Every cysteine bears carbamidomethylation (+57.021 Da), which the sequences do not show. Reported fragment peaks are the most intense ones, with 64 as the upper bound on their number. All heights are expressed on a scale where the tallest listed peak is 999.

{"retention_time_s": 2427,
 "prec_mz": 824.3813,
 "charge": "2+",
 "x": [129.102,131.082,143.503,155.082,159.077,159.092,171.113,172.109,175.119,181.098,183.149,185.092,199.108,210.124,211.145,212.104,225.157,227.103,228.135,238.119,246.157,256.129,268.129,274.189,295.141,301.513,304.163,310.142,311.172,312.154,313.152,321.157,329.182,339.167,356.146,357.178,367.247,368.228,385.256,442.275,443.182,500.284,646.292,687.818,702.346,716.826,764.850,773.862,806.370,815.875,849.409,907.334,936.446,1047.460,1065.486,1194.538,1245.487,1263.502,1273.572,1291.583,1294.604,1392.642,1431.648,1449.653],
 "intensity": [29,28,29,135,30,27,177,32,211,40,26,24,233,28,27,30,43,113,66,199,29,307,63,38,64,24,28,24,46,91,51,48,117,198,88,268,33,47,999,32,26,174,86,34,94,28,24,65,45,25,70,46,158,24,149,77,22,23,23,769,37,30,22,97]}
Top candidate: TPGTPEESFSDDPLR - 99%
Calculated monoisotopic mass: 1646.7424 Da
Intensity explained: 84%
Cleavages seen: 12 of 14
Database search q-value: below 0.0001
Protein's organism: Streptomyces peucetius
Neutral mass: 1646.748 Da
Residues the ladder does not order: S10-D11, P13-L14
Annotation: [(175.119, "y1"), (385.256, "y3"), (500.284, "y4"), (702.346, "y6"), (849.409, "y7"), (936.446, "y8"), (1065.486, "y9"), (1194.538, "y10"), (1291.583, "y11"), (646.292, "y11^2"), (1392.642, "y12"), (1449.653, "y13"), (773.862, "y14^2"), (199.108, "b2"), (256.129, "b3"), (357.178, "b4"), (1263.502, "b12"), (367.247, "y3-H2O"), (368.228, "y3-NH3"), (1273.572, "y11-H2O"), (687.818, "y12-H2O^2"), (1431.648, "y13-H2O"), (764.850, "y14-H2O^2"), (181.098, "b2-H2O"), (238.119, "b3-H2O"), (339.167, "b4-H2O"), (1245.487, "b12-H2O"), (171.113, "a2"), (228.135, "a3"), (329.182, "a4"), (815.875, "prec-NH3^2"), (131.082, "internal GT-CO"), (155.082, "internal PG"), (159.077, "internal GT"), (183.149, "internal PL-CO"), (211.145, "internal PL"), (227.103, "internal PE"), (356.146, "internal PEE")]

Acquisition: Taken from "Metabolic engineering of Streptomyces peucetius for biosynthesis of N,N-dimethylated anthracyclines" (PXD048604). The biological source of the sample is Streptomyces peucetius subsp. caesius. Protein cleavage by trypsin. Instrument: Q Exactive HF; fragmentation: HCD.